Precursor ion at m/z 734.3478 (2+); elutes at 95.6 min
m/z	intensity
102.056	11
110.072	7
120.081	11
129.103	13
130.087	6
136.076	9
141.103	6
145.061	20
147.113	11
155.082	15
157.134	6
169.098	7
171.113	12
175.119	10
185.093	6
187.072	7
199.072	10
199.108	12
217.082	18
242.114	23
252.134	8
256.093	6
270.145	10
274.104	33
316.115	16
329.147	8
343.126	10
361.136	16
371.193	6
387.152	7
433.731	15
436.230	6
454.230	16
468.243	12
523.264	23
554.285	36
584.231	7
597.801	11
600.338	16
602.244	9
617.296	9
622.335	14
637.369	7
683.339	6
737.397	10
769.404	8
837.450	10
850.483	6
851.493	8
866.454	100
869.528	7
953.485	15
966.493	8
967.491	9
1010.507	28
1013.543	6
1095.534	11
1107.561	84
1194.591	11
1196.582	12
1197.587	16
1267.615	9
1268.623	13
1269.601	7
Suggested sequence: SGESPGSPFVSNFR
Confidence in the match: 99%
Lower-ranked matches: none
Mods: none | Formula: C64H94N18O22 | Monoisotopic mass: 1466.6790 Da | Precursor error: +1.4 ppm | Matched intensity: 65% | Bond coverage: 11 of 13 | Neutral mass: 1466.681 Da | Residues the ladder does not order: S1-G2, N12-F13
Ions assigned:
102.056	11	E immonium
110.072	7	none
120.081	11	F immonium
129.103	13	none
130.087	6	none
136.076	9	none
141.103	6	none
145.061	20	b2
147.113	11	none
155.082	15	int. PG
157.134	6	none
169.098	7	none
171.113	12	none
175.119	10	y1
185.093	6	int. SP
187.072	7	int. GE
199.072	10	int. ES-H2O
199.108	12	none
217.082	18	int. ES
242.114	23	int. SPG
252.134	8	none
256.093	6	b3-H2O
270.145	10	none
274.104	33	b3
316.115	16	none
329.147	8	int. SPGS
343.126	10	b4-H2O
361.136	16	b4
371.193	6	none
387.152	7	none
433.731	15	y7 2+
436.230	6	y3
454.230	16	none
468.243	12	y8-H2O 2+
523.264	23	y4
554.285	36	y10 2+
584.231	7	b7-H2O
597.801	11	y11 2+
600.338	16	none
602.244	9	b7
617.296	9	none
622.335	14	y5
637.369	7	none
683.339	6	none
737.397	10	none
769.404	8	y6
837.450	10	none
850.483	6	none
851.493	8	none
866.454	100	y7
869.528	7	none
953.485	15	y8
966.493	8	none
967.491	9	none
1010.507	28	y9
1013.543	6	none
1095.534	11	none
1107.561	84	y10
1194.591	11	y11
1196.582	12	none
1197.587	16	none
1267.615	9	none
1268.623	13	none
1269.601	7	none
Probably mixed in: TPATEEAEYLVSR/2 at m/z 733.37, with 199.11 [b2]; 270.15 [b3]; 371.19 [b4]; 637.37 [y5]; 837.45 [y7]; 966.49 [y8]; 1095.53 [y9]; 1196.58 [y10]; 1267.62 [y11]

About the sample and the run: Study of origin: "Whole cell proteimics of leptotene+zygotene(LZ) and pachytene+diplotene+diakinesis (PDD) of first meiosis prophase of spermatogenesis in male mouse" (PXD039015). The sample originates from Mus musculus. The digest was prepared with trypsin. MS/MS on Q Exactive Plus, fragmentation by HCD.